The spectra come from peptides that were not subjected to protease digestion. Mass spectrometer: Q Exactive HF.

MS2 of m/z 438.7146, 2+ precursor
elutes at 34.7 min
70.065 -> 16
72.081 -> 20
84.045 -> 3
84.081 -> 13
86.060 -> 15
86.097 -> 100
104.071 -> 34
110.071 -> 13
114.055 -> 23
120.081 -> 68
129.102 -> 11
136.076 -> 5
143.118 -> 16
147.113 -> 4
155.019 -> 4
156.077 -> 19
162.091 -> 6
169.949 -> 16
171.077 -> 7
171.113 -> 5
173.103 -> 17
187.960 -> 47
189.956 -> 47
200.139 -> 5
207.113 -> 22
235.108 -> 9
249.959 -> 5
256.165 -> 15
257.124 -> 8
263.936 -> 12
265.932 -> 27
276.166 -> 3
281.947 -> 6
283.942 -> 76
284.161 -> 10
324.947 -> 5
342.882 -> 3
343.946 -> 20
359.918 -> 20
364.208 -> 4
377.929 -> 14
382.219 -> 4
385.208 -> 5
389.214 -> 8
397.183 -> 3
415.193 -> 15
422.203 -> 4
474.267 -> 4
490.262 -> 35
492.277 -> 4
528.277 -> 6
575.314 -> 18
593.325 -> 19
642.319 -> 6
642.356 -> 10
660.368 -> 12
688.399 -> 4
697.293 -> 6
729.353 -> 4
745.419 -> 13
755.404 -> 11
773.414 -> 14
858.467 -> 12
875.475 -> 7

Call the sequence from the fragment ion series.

Precursor m/z 438.7146 at 2+ works out to 875.415 Da neutral mass.

y series from the C-terminal end, starting value H2O + H+ (19.018):
y1 156.077: +137.059 = H
y2 257.124: +101.047 = T
y4 415.193: +158.069 = a gap that may be A + S, or G + T (this step gives no order)
y5 528.277: +113.084 = L/I
y6 642.319: +114.042 = N
y7 729.353: +87.034 = S
Spacing between the final y ion and MH+: 147.07 = F

What the steps support is FSNL[158.069]TH; they leave the rest open. Any L could be I.

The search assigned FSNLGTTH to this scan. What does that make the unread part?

- GT: calculated 158.069, observed 158.069
Calculated mass 875.414 Da; observed 875.415 Da.

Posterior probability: 0.99
Fragment matches:
156.077  y_1
257.124  y_2
415.193  y_4
528.277  y_5
642.319  y_6
729.353  y_7
235.108  b_2
397.183  y_4-H2O
207.113  a_2
86.097  imm L/I
110.071  imm H
120.081  imm F